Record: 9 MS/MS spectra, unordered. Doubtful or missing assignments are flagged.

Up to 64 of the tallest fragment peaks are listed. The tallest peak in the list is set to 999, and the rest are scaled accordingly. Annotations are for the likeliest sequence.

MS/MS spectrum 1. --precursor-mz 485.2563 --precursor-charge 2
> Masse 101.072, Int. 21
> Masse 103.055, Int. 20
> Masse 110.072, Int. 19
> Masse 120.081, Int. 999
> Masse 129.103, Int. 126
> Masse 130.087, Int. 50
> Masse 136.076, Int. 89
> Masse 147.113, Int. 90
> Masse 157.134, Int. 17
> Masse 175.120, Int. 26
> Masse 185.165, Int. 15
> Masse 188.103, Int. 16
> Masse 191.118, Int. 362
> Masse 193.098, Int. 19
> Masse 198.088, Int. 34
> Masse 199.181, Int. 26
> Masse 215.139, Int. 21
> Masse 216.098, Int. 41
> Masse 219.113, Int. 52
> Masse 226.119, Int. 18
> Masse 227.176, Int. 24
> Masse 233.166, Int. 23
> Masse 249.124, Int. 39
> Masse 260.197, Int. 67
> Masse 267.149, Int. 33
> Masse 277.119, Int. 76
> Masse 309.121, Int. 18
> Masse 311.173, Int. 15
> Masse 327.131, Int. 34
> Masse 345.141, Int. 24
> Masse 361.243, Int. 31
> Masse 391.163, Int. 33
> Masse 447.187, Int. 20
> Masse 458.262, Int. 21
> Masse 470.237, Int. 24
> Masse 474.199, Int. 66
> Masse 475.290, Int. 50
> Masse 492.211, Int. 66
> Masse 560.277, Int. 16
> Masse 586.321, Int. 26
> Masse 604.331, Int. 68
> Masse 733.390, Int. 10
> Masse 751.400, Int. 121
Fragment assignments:
147.113,y1 +K
260.197,y2 +I
361.243,y3 +T
475.290,y4 +N
604.331,y5 +E
751.400,y6 +F
219.113,b2 +AF
129.103,y1-18
130.087,y1-17
458.262,y4-17
586.321,y5-18
733.390,y6-18
191.118,a2
188.103,int. NT-28
198.088,int. NT-18
215.139,int. TI
216.098,int. NT
249.124,int. FE-28
277.119,int. FE
327.131,int. ENT-18
345.141,int. ENT
391.163,int. FEN
492.211,int. FENT
120.081,immonium F
Best hit: AFFENTIK, 99%
Chemical formula: C46H68N10O13; Cleavages seen: 6 of 7

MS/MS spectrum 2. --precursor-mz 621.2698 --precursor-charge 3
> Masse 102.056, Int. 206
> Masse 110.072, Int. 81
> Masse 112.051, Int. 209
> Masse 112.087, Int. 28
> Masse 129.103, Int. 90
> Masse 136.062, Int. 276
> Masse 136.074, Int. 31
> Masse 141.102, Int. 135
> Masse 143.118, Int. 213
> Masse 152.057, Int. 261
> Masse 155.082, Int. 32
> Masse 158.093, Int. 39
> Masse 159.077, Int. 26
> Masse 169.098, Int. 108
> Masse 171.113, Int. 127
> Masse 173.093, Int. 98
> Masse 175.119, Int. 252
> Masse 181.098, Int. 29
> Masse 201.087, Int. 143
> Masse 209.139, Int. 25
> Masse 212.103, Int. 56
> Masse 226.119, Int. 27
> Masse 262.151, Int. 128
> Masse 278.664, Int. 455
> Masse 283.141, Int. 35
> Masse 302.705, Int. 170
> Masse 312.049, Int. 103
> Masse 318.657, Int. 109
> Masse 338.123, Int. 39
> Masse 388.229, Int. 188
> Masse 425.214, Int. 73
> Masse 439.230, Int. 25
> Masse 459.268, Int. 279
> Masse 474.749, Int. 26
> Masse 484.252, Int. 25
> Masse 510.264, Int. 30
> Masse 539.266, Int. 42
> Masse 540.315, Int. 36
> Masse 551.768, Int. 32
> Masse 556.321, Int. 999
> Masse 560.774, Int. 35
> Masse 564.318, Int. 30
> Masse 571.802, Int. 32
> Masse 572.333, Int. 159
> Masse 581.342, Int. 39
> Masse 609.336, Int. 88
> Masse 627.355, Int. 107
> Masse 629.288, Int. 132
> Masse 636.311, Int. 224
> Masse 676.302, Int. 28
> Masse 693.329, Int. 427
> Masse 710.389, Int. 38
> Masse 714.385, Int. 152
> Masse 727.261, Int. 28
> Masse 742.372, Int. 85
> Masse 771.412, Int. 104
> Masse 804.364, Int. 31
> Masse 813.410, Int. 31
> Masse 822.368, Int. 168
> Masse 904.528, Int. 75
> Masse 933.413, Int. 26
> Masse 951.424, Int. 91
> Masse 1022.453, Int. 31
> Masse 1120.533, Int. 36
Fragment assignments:
175.119,y1 +R
262.151,y2 +S
425.214,y3 +Y
539.266,y4 +N
636.311,y5 +P
318.657,y5^2
693.329,y6 +G
822.368,y7 +E
951.424,y8 +E
1022.453,y9 +A
727.261,b7
158.093,y1-17
676.302,y6-17
804.364,y7-18
933.413,y8-18
201.087,b4-17^2
629.288,b7-98
742.372,b8-98
813.410,b9-98
102.056,immonium E
112.087,immonium R-17
136.074,immonium Y
Best hit: SDSKAS(+79.97)AIAEEGPNYSR, 55%; or S(+79.97)DSKASAIAEEGPNYSR, 30%; or SDS(+79.97)KASAIAEEGPNYSR, 15%
The doubt is over which residue is modified.

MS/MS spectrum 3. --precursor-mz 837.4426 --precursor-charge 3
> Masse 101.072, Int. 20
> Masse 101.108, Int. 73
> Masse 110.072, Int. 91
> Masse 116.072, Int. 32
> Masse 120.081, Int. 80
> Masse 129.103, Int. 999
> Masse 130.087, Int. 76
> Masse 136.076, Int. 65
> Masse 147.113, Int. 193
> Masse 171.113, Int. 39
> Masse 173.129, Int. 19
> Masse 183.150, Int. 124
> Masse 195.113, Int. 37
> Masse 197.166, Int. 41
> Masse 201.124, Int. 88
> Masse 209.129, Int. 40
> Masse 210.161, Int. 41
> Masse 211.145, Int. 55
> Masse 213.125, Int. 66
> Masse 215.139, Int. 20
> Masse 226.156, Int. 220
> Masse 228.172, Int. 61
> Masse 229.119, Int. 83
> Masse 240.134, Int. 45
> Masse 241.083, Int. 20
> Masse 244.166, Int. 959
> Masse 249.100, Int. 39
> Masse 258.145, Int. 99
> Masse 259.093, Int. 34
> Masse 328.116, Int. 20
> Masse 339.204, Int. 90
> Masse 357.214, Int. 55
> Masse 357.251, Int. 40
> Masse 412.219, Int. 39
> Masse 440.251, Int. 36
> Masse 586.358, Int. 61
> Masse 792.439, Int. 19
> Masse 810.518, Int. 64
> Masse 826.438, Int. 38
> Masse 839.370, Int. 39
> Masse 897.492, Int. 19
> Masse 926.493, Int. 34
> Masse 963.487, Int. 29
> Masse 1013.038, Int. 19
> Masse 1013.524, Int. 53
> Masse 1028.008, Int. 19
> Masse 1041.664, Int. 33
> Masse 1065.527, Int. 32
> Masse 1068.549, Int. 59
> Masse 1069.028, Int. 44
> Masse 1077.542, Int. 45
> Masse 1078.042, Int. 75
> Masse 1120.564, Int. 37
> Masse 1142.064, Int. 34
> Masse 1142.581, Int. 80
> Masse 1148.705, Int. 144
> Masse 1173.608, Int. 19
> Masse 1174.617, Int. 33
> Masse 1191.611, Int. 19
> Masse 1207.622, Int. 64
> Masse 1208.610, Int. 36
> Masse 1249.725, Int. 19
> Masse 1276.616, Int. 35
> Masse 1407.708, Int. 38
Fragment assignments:
147.113,y1 +K
244.166,y2 +P
357.251,y3 +L
586.358,y6 +GAT
1013.038,y19^2
1191.611,y22^2 +VEE
228.172,b2 +KV
357.214,b3 +E
1077.542,b20^2
129.103,y1-18
130.087,y1-17
226.156,y2-18
440.251,y9-18^2
210.161,b2-18
211.145,b2-17
339.204,b3-18
1069.028,b20-17^2
1173.608,b22-18^2
101.108,a1
173.129,int. SI-28
201.124,int. SI
215.139,int. TL
229.119,int. VE
241.083,int. EE-18
259.093,int. EE
120.081,immonium F
136.076,immonium Y
1078.042,b20^2 M+1
Best hit: KVEESSSISSFYLRPVDGATLPK, 90%
Chemical formula: C112H180N28O37; Cleavages seen: 8 of 22

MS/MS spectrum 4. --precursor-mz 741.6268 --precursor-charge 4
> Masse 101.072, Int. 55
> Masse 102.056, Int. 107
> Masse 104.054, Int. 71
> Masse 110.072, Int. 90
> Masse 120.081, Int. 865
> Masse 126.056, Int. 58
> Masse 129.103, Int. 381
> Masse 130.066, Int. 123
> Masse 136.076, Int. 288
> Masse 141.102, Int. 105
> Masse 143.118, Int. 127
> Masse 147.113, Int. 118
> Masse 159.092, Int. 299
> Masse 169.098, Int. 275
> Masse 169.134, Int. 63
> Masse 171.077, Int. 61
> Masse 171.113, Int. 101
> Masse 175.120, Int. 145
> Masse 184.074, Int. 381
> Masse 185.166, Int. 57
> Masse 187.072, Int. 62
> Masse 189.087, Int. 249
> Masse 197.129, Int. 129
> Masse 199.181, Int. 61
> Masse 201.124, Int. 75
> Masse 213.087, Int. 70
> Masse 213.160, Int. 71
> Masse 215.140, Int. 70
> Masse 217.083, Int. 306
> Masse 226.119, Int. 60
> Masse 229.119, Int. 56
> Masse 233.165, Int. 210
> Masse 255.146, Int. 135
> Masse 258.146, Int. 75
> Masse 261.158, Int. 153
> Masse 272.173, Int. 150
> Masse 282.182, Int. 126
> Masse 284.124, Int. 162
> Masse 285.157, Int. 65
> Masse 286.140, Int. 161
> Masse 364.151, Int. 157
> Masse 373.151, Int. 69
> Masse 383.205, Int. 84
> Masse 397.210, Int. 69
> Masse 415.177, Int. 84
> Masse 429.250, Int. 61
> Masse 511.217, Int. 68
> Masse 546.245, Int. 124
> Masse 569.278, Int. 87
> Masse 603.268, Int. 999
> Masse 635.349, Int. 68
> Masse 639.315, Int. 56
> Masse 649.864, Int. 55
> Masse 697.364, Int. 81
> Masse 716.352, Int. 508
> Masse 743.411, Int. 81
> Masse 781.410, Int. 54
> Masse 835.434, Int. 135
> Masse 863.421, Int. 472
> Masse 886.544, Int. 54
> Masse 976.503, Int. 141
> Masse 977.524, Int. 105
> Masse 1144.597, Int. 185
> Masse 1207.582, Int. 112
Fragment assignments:
175.120,y1 +R
272.173,y2 +P
546.245,y4 +NC(+57.02)
603.268,y5 +G
716.352,y6 +I
863.421,y7 +F
976.503,y8 +L
1144.597,y10 +PA
217.083,b2 +SE
364.151,b3 +F
511.217,b4 +F
639.315,b5 +K
835.434,b7 +PV
1207.582,b10 +WGE
255.146,y2-17
415.177,y3-17
189.087,a2
141.102,int. PA-28
143.118,int. GL-28
169.098,int. PA
169.134,int. PV-28
171.113,int. GL
185.166,int. LV-28
187.072,int. GE
197.129,int. PV
201.124,int. ID-28
213.087,int. DP
213.160,int. LV
229.119,int. ID
233.165,int. LF-28
261.158,int. LF
282.182,int. PAL
284.124,int. DPA
285.157,int. IGN
286.140,int. IDG
373.151,int. WGE
397.210,int. DPAL
429.250,int. PALF
102.056,immonium E
120.081,immonium F
159.092,immonium W
Best hit: SEFFKPVWGEIDGLVDPALFIGNC(+57.02)PR, 99%
Chemical formula: C138H203N33O38S; Cleavages seen: 14 of 25

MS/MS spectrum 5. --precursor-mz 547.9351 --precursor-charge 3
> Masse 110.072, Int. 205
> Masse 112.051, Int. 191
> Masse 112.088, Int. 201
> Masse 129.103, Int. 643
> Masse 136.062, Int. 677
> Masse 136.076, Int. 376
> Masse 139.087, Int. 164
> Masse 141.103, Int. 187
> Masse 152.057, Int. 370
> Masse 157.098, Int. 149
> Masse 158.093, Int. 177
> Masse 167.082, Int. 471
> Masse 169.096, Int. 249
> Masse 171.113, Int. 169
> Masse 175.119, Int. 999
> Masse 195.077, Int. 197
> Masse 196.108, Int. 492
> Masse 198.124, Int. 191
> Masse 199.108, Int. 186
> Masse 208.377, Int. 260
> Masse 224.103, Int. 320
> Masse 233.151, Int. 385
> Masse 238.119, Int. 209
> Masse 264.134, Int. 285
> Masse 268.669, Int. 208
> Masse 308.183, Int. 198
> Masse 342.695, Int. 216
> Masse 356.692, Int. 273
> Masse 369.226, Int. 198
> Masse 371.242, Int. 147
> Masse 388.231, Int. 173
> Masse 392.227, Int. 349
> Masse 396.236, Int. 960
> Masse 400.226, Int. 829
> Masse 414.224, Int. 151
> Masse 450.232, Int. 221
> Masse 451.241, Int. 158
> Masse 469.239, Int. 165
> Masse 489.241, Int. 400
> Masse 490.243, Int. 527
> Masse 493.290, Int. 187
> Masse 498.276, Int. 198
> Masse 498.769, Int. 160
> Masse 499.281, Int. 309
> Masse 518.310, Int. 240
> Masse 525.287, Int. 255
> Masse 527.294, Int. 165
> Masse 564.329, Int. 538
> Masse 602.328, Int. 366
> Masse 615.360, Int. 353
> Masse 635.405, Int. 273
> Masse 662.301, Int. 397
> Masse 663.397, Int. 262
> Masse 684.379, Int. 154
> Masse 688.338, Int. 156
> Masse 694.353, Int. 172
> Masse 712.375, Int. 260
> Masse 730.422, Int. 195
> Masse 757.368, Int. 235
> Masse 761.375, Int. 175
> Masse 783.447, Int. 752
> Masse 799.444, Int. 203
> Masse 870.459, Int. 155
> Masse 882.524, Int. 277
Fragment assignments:
175.119,y1 +R
518.310,y5
615.360,y6 +P
308.183,y6^2
662.301,b6
761.375,b7 +V
158.093,y1-17
684.379,y7-98
342.695,y7-98^2
783.447,y8-98
392.227,y8-98^2
882.524,y9-98
694.353,y14-98^2
396.236,b4-98
493.290,b5-98
564.329,b6-98
663.397,b7-98
112.088,immonium R-17
Best hit: RVAS(+79.97)PAVVS(+79.97)PGTGKR, 99%
Chemical formula: C63H114N22O25P2; Cleavages seen: 5 of 14

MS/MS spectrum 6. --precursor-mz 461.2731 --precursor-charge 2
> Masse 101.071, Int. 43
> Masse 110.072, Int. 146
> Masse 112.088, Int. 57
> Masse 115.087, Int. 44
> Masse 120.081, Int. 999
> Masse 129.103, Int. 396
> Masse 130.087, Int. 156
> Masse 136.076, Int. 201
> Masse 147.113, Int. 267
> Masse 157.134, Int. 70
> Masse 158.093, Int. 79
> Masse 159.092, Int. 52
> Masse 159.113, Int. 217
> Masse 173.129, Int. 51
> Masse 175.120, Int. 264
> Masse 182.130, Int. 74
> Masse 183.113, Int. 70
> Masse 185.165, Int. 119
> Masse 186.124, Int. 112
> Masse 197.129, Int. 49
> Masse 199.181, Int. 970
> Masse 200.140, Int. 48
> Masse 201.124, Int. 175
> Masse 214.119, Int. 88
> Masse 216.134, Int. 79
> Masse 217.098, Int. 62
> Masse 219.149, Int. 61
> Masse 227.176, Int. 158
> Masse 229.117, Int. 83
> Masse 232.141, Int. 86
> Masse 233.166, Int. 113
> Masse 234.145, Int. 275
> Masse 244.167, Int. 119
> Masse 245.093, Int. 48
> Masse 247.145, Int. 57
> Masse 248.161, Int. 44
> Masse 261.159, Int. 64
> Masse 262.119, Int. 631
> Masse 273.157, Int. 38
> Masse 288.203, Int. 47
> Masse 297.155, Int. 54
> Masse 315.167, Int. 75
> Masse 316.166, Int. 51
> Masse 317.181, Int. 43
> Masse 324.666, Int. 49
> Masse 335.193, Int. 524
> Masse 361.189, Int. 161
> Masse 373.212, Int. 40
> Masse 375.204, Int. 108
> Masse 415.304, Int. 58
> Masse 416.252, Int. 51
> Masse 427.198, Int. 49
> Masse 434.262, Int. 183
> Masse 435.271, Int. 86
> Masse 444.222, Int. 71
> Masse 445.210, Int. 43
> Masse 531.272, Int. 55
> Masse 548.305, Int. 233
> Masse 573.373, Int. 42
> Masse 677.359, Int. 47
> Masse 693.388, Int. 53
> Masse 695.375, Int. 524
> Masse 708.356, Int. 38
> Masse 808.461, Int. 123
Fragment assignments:
147.113,y1 +K
234.145,y2 +S
335.193,y3 +T
434.262,y4 +V
548.305,y5 +N
695.375,y6 +F
808.461,y7 +L
227.176,b2 +LL
129.103,y1-18
130.087,y1-17
216.134,y2-18
317.181,y3-18
416.252,y4-18
677.359,y6-18
199.181,a2
173.129,int. VT-28
183.113,int. VT-18
186.124,int. NV-28
201.124,int. VT
214.119,int. NV
233.166,int. LF-28
261.159,int. LF
262.119,int. FN
297.155,int. NVT-18
315.167,int. NVT
361.189,int. FNV
375.204,int. LFN
120.081,immonium F
Best hit: LLFNVTSK, 99%
Chemical formula: C43H72N10O12; Cleavages seen: 7 of 7

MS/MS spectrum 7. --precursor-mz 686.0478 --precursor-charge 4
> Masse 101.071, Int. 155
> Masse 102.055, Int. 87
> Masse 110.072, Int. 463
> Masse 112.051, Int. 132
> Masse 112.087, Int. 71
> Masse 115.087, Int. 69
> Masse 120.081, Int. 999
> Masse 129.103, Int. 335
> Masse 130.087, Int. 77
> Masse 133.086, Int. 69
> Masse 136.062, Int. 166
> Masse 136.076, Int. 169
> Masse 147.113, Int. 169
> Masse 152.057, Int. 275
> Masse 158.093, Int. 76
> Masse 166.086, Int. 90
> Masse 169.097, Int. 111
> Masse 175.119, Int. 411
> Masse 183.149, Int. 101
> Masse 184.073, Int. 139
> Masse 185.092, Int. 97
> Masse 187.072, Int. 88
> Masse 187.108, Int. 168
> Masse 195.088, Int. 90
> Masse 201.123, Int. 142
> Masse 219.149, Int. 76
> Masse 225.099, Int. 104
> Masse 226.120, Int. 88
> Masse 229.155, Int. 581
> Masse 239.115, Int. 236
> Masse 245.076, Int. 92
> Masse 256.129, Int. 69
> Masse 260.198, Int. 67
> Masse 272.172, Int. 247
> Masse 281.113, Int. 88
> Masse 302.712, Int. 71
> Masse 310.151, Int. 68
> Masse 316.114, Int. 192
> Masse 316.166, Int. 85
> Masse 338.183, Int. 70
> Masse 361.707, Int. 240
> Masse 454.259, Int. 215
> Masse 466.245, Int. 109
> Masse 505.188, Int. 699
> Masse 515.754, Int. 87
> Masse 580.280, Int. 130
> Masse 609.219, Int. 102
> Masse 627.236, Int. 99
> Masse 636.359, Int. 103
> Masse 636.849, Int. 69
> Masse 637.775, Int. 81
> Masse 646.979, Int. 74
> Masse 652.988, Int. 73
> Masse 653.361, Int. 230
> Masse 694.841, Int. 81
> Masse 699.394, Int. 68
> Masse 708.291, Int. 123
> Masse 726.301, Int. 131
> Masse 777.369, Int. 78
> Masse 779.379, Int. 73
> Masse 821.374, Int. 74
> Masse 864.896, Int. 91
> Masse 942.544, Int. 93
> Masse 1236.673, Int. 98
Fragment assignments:
175.119,y1 +R
338.183,y2 +Y
466.245,y4 +GA
580.280,y5 +N
239.115,b2 +TH
310.151,b3 +A
627.236,b6 +DDS
726.301,b7 +V
158.093,y1-17
777.369,y8-64
609.219,b6-18
708.291,b7-18
821.374,b8-18
101.071,immonium Q
110.072,immonium H
112.087,immonium R-17
136.076,immonium Y
Best hit: THADDSVLVGRS(+79.97)PQDQNGGM(+15.99)NGAYR, 90%
Chemical formula: C107H170N37O44PS; Cleavages seen: 8 of 24

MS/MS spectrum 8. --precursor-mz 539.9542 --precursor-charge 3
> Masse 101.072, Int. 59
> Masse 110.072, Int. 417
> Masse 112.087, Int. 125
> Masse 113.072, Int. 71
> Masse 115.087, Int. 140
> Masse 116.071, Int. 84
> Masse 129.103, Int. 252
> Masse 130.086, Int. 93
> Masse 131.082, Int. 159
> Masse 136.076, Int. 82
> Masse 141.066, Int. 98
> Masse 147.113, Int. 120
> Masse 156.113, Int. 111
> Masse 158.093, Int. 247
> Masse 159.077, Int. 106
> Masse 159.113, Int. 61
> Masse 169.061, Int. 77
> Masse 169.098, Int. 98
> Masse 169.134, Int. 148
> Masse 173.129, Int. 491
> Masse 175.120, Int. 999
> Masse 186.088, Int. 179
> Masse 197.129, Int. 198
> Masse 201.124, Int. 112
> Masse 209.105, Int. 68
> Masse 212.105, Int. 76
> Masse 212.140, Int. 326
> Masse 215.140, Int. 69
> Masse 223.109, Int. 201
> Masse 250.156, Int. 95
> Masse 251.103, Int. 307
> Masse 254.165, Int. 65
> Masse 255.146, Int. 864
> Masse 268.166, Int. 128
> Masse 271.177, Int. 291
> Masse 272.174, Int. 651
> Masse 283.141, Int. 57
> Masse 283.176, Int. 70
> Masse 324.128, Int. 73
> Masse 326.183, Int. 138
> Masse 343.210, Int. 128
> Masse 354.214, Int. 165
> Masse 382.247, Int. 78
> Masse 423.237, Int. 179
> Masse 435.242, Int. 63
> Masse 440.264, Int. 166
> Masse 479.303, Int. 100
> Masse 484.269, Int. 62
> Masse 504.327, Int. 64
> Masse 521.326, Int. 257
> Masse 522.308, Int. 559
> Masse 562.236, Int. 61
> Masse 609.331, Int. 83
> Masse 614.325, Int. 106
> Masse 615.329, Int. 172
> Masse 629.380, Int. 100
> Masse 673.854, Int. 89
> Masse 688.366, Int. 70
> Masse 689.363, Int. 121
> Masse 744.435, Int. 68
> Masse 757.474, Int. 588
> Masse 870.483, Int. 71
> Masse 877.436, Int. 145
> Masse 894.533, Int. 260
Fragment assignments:
147.113,y1 +K
757.474,y6
894.533,y7 +H
609.331,y10^2 +DAH
673.854,y11^2 +E
159.077,b2 +AS
129.103,y1-18
130.086,y1-17
141.066,b2-18
131.082,a2
110.072,immonium H
112.087,immonium R-17
Best hit: ASLEDAHHPRPFIK, 99%
Chemical formula: C73H112N22O20; Cleavages seen: 6 of 13

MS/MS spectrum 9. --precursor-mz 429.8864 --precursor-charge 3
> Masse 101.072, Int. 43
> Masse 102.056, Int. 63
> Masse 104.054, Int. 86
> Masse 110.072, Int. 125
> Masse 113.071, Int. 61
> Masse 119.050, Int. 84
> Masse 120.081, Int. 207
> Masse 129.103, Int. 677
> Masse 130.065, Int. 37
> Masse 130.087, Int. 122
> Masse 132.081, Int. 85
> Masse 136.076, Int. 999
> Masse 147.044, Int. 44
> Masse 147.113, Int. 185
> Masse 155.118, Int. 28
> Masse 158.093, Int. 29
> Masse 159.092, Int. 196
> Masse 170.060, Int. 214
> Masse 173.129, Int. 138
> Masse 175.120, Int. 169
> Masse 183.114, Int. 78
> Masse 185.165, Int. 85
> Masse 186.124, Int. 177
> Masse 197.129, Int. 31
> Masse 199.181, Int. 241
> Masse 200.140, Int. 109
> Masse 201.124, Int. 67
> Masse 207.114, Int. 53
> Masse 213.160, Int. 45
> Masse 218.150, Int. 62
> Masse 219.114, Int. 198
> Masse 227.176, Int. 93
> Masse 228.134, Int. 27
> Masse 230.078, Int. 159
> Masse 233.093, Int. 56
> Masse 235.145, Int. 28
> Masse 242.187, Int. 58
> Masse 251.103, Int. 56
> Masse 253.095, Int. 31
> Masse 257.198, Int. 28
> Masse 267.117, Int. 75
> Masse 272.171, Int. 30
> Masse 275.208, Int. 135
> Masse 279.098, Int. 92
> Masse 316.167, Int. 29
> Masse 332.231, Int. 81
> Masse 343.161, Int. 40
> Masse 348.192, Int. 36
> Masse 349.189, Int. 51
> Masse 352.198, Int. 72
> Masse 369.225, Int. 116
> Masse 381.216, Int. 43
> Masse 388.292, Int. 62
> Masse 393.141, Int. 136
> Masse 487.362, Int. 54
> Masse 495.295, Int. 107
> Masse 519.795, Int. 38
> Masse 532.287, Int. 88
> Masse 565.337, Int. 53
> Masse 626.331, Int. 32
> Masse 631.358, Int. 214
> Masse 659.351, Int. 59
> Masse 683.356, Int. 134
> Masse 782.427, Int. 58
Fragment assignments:
147.113,y1 +K
275.208,y2 +K
332.231,y3 +G
495.295,y4 +Y
626.331,y5 +M
683.356,y6 +G
782.427,y7 +V
279.098,b2 +YD
393.141,b3 +N
129.103,y1-18
130.087,y1-17
257.198,y2-18
251.103,a2
343.161,int. DNL
349.189,int. YGK
104.054,immonium M
136.076,immonium Y
Best hit: YDNLVGMYGKK, 99%
Chemical formula: C58H90N14O17S; Cleavages seen: 9 of 10

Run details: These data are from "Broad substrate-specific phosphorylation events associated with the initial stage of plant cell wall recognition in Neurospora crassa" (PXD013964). Sample origin: Neurospora crassa. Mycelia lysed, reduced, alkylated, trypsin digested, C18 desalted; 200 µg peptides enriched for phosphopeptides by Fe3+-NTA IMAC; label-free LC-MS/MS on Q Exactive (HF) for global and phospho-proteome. The digesting enzyme was trypsin.